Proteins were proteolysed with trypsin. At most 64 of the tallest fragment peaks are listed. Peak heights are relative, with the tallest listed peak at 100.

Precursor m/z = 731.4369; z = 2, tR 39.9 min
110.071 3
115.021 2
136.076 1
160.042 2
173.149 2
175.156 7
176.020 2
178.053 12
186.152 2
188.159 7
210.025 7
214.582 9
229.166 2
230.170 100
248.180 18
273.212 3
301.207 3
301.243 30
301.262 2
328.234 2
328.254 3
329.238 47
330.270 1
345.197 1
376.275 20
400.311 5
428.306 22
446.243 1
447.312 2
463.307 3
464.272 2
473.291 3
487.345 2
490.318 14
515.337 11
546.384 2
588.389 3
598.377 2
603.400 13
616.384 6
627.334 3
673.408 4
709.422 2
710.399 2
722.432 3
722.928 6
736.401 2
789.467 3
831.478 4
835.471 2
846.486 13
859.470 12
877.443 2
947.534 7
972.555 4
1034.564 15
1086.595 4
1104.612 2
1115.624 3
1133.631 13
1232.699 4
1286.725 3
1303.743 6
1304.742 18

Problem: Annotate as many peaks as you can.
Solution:
- y1, 376.28
- y2, 490.32
- y3, 603.40
- y5, 789.47
- y6, 846.49
- y7, 947.53
- y8, 1034.56
- y9, 1133.63
- b1, 329.24
- b2, 428.31
- b3, 515.34
- b4, 616.38
- b5, 673.41
- b7, 859.47
- b8, 972.56
- b9, 1086.60
- y2-17, 473.29
- y9-18, 1115.62
- b4-18, 598.38
- a1, 301.24
- a2, 400.31
- a3, 487.35
- a4, 588.39
- a7, 831.48
- precursor-18^2, 722.43
- precursor-17^2, 722.93
- whole tag, 230.17

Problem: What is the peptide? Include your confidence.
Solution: (+229.16)-VVSTGGELNK(+229.16)
Certainty: almost certain, 99%
Also possible: none found